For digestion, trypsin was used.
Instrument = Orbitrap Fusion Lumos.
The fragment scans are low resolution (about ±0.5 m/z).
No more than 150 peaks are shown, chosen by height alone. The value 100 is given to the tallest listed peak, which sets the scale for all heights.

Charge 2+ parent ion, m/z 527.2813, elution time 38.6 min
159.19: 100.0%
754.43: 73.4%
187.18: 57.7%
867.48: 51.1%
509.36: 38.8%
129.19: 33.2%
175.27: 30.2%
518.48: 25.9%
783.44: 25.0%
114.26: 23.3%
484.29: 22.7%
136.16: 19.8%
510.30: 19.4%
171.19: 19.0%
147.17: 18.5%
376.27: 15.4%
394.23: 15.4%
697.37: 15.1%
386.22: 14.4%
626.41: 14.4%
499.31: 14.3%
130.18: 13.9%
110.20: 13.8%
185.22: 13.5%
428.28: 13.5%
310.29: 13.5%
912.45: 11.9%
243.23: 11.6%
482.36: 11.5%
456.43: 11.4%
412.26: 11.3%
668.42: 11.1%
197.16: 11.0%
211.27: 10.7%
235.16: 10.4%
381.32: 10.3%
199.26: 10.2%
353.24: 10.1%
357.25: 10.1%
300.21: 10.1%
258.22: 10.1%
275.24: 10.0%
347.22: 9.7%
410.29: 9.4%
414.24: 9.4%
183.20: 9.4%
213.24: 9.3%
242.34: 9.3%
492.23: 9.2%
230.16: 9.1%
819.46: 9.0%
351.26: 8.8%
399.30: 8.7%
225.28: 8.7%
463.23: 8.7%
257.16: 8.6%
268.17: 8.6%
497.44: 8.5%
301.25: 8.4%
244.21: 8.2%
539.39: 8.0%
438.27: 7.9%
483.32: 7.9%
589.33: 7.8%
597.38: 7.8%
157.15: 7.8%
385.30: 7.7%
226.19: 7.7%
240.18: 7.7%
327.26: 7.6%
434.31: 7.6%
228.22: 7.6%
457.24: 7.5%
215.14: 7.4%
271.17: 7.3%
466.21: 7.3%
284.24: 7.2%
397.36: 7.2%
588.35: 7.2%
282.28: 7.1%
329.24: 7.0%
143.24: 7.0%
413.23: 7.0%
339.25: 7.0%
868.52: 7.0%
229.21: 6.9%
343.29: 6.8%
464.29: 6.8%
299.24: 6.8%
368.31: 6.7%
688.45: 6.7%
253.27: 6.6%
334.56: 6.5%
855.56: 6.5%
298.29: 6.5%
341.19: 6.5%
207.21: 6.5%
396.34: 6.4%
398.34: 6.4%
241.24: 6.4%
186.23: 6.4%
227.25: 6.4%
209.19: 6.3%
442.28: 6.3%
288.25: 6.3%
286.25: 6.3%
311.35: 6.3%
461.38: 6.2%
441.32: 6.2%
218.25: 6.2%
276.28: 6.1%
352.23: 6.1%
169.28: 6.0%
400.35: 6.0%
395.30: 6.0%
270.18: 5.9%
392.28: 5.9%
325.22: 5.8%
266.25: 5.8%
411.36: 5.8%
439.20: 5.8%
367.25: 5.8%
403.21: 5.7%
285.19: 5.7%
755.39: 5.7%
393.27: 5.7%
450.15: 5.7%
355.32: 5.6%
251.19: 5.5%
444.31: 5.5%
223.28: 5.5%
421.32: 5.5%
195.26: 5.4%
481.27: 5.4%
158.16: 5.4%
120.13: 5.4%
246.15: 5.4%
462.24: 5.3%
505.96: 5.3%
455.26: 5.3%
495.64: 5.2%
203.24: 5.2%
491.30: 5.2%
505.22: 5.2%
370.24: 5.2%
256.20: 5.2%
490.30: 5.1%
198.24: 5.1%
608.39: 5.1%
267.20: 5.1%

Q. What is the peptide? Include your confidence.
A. SVLGASYTQK (prob. 99%)

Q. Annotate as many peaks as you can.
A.
129.19 → y1-H2O
136.16 → imm Y
147.17 → y1
159.19 → a2
187.18 → b2
257.16 → y2-H2O
258.22 → y2-NH3
275.24 → y2
282.28 → b3-H2O
300.21 → b3
329.24 → a4
339.25 → b4-H2O
357.25 → b4
376.27 → y3
410.29 → b5-H2O
428.28 → b5
518.48 → prec-H2O++
539.39 → y4
608.39 → y5-H2O
626.41 → y5
697.37 → y6
754.43 → y7
755.39 → y7 iso1
867.48 → y8
868.52 → y8 iso1

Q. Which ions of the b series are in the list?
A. b2, b3, b4 and b5.

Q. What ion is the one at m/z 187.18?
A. The identity of the m/z 187.18 peak is b2: the first 2 residues (SV), charge 1+.